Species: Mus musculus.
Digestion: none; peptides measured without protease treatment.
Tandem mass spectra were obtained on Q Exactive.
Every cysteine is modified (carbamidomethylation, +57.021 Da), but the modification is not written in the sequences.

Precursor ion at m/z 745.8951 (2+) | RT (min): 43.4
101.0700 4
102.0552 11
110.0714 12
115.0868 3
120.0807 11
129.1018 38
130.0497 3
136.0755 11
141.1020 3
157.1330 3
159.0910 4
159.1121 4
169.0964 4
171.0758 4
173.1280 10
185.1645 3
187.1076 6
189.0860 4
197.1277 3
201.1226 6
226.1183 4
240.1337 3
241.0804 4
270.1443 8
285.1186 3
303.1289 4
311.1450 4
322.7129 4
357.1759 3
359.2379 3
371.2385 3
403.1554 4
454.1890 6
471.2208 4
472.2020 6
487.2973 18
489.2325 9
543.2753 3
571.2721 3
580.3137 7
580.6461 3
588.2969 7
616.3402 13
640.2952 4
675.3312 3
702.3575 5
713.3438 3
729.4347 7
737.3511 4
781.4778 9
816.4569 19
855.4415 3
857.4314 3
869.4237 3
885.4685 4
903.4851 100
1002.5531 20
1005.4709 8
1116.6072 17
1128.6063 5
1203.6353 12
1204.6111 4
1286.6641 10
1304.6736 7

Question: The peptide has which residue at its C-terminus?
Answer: Leucine or isoleucine, i.e. L/I.

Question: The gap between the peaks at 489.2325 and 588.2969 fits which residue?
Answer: Difference 99.0644, in line with valine (V) (residue mass 99.0684).

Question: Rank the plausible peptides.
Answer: VSTSNVSSLEGARAL
Confidence in the match: 99%
Next best: none

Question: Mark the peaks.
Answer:
- 359.2379: y(3)
- 487.2973: y(5)
- 616.3402: y(6)
- 729.4347: y(7)
- 816.4569: y(8)
- 903.4851: y(9)
- 1002.5531: y(10)
- 1116.6072: y(11)
- 1203.6353: y(12)
- 1304.6736: y(13)
- 187.1076: b(2)
- 489.2325: b(5)
- 588.2969: b(6)
- 675.3312: b(7)
- 885.4685: y(9)-H2O
- 1286.6641: y(13)-H2O
- 169.0964: b(2)-H2O
- 270.1443: b(3)-H2O
- 357.1759: b(4)-H2O
- 471.2208: b(5)-H2O
- 472.2020: b(5)-NH3
- 571.2721: b(6)-NH3
- 857.4314: b(9)-H2O
- 159.1121: a(2)
- 171.0758: internal ST-H2O
- 173.1280: internal SL-CO
- 189.0860: internal ST
- 201.1226: internal SL
- 285.1186: internal TSN-H2O
- 303.1289: internal TSN
- 102.0552: immonium E

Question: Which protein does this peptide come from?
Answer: Fatty acid synthase (Fasn, P19096), residues 1934 to 1948.

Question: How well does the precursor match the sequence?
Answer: With a calculated m/z of 745.8941, the error comes to +1.3 ppm.